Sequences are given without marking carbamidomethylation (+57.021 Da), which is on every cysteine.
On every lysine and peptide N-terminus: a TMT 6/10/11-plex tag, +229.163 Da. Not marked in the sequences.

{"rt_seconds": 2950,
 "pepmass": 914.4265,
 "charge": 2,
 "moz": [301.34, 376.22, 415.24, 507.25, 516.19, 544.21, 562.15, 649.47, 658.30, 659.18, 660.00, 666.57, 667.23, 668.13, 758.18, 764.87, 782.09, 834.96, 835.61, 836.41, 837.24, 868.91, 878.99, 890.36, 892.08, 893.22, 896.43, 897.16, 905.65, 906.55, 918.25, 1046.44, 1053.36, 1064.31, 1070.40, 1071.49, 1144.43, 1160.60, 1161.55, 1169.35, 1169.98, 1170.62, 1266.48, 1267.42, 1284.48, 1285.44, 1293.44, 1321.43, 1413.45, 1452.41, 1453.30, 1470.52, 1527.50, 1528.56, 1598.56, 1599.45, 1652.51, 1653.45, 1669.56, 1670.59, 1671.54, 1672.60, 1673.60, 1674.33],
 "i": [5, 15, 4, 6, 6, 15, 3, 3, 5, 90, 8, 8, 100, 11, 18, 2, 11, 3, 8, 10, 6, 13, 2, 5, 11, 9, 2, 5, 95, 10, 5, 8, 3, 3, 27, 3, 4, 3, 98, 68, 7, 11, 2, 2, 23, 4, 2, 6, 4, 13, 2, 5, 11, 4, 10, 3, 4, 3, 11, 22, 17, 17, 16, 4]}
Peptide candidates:
* ANEDVCQDCMK, secure, 99%
Formula: C67[13C]8H124N18[15N]2O26S3 | Calculated monoisotopic mass: 1826.8367 Da | Mass error: +1.0 ppm | Explained intensity: 74% | Bonds covered: 10 of 10 | From protein: Prosaposin (Psap, Q61207) | Residues: 192-202 | Organism: Mus musculus | Observed mass: 1826.838 Da
Peak identities:
376.22 y1
415.24 b2
507.25 y2
516.19 a3
544.21 b3
659.18 b4
660.00 b4 isotope
667.23 y3
668.13 y3 isotope
758.18 b5
782.09 y4
890.36 a6
905.65 p-H2O++
918.25 b6
1046.44 b7
1053.36 y6-NH3
1070.40 y6
1071.49 y6 isotope
1144.43 b8-NH3
1161.55 b8
1169.35 y7
1266.48 y8-H2O
1284.48 y8
1285.44 y8 isotope
1293.44 a9
1321.43 b9
1413.45 y9
1452.41 b10
1453.30 b10 isotope
1527.50 y10
1528.56 y10 isotope

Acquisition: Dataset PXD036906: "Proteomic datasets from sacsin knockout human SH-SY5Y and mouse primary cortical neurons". Organism: Mus musculus. Digested with trypsin. These are CID spectra. Fragment masses are of low resolution, good to about 0.5 m/z.